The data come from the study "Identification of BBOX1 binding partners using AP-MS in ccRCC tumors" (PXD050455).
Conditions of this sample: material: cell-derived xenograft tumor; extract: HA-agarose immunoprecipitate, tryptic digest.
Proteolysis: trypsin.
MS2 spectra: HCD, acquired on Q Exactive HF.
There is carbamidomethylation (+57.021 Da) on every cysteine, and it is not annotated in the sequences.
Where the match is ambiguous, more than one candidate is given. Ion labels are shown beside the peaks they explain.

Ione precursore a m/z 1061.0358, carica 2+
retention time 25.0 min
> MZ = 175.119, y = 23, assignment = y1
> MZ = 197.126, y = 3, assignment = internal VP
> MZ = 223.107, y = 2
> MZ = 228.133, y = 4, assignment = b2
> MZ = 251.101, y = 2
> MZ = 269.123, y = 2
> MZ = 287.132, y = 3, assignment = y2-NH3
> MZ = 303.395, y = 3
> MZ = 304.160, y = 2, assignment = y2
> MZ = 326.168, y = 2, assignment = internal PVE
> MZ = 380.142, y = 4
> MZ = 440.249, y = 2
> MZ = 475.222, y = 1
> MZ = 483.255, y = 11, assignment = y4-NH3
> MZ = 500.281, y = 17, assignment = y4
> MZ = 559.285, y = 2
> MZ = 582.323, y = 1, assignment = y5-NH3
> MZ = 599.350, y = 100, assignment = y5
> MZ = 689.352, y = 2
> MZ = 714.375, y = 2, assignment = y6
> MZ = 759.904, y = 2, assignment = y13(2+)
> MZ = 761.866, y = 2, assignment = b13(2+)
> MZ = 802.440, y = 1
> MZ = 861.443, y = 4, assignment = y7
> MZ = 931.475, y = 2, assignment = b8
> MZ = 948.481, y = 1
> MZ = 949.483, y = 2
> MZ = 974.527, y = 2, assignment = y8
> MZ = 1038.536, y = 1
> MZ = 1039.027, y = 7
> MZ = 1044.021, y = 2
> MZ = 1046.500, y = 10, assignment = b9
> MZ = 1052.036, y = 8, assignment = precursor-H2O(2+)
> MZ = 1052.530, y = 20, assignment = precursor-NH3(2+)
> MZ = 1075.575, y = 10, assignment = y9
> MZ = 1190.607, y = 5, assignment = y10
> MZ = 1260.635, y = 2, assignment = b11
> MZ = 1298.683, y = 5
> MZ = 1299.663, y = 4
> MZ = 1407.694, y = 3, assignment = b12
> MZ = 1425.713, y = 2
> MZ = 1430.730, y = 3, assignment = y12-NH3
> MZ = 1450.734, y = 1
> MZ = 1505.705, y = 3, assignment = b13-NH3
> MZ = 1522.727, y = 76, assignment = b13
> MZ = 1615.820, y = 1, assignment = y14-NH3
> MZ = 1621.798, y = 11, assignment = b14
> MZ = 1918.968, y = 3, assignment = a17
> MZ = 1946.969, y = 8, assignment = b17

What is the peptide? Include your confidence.
INFNNATRDTIFDVPVER
Probability: 0.99
Other possibilities: none